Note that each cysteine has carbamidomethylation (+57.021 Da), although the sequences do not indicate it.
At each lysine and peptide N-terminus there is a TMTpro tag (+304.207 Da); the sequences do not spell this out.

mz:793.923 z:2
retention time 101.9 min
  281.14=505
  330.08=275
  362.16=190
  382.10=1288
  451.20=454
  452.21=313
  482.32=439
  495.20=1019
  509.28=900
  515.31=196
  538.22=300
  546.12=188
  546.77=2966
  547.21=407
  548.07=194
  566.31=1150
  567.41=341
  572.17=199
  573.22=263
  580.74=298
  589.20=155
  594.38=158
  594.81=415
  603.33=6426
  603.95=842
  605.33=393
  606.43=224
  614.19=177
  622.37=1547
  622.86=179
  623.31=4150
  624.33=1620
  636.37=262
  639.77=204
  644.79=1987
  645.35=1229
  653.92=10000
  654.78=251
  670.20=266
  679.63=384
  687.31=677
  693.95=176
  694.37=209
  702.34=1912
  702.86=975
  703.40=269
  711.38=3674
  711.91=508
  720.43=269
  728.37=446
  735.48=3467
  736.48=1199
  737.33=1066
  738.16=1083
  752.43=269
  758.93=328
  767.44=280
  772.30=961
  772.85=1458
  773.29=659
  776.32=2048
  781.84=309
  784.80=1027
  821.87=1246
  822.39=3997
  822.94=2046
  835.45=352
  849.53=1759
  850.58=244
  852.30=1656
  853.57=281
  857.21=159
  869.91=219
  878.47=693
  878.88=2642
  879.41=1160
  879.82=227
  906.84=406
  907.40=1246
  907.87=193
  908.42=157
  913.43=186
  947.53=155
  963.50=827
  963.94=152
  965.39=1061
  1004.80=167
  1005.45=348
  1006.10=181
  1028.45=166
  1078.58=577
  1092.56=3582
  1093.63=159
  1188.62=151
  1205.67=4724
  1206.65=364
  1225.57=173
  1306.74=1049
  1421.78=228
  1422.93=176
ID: GFLLNNELTDF
ID confidence: 0.99
Share of listed intensity explained: 28% | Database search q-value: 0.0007 | Residues whose order the peaks leave open: G1-F2
What each peak is: 281.14 y2, 382.10 y3, 495.20 y4, 509.28 b2, 594.38 a3, 605.33 b3-NH3, 622.37 b3, 720.43 y6-H2O, 735.48 b4, 736.48 b4 isotope, 784.80 p-H2O^2, 849.53 b5, 850.58 b5 isotope, 852.30 y7, 963.50 b6, 965.39 y8, 1078.58 y9, 1092.56 b7, 1093.63 b7 isotope, 1205.67 b8, 1206.65 b8 isotope, 1306.74 b9, 1421.78 b10, 1422.93 b10 isotope

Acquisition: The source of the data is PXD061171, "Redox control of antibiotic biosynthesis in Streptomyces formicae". The sample is from Streptomyces formicae. Enzymatic digestion was performed using trypsin. How were the spectra acquired? On Orbitrap Eclipse, using CID. Expect fragment mass errors of up to 0.5 m/z.